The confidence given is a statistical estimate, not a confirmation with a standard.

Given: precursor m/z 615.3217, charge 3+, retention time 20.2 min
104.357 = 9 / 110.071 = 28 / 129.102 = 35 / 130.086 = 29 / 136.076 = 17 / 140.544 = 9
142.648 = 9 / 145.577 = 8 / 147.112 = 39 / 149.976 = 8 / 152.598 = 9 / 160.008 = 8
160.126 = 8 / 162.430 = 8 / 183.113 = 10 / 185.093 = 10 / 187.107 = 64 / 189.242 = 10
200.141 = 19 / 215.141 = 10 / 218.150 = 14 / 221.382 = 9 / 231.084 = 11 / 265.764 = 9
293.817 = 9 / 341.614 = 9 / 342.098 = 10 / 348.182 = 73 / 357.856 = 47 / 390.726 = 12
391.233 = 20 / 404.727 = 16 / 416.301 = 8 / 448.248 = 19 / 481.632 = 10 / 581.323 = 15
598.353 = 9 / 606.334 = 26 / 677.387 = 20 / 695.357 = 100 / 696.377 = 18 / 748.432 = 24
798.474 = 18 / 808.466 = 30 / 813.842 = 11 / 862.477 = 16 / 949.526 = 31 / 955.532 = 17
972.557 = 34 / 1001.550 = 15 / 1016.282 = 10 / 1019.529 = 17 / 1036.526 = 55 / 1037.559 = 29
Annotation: [(147.112, "y1"), (416.301, "y3"), (677.387, "y5"), (748.432, "y6"), (862.477, "y7"), (1036.526, "y9"), (581.323, "b5"), (695.357, "b6"), (348.182, "b6^2"), (404.727, "b7^2"), (448.248, "b8^2"), (129.102, "y1-H2O"), (130.086, "y1-NH3"), (200.141, "y3-NH3^2")]
Match: PQRAQNISSNANM[Oxidation]LRK
Estimated confidence: high
Modifications: oxidation on M13
Molecular formula: C74H130N28O25S
Monoisotopic mass: 1842.9483 Da
Error: -2.7 ppm
Backbone bonds with an ion: 9 of 15
Protein match: Cytoskeleton-associated protein 5 (CKAP5, Q14008)
Residues: 1439-1454
Organism: Homo sapiens

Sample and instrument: Organism: Homo sapiens. Digestion enzyme: trypsin. Peptides were fragmented with HCD.